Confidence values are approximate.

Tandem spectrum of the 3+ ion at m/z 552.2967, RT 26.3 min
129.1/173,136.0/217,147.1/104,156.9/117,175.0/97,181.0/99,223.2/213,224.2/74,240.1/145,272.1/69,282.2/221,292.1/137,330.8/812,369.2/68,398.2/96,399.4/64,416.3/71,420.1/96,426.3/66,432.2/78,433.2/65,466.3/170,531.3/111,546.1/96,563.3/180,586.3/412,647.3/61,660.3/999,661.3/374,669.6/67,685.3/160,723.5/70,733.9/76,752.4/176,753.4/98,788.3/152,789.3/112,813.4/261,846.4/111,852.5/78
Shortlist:
1. KDSKAHEQALADLTK (prob. 0.90)
Modified residues: none
Chemical formula: C70H119N21O25
Monoisotopic mass: 1653.8686 Da
Precursor error: -0.2 ppm
Matched intensity: 40%
Bond coverage: 4 of 14
Observed mass: 1653.868 Da
Residues whose order the peaks leave open: K1-A5, H6-A9, L10-D12, L13-T14
Identified fragments: 129.1: y1-H2O, 147.1: y1, 181.0: y3 2+, 330.8: y6 2+, 563.3: y10 2+, 660.3: y6, 661.3: y6 isotope

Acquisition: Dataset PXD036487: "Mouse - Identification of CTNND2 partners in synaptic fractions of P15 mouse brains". Taxon: Mus musculus. Experimental condition: strain: Swiss; material: brain synaptic membrane fraction; time: postnatal day 15. The proteins were cleaved with trypsin. Precursors were fragmented using HCD; instrument: Orbitrap Fusion. Fragment masses are of low resolution, good to about 0.5 m/z.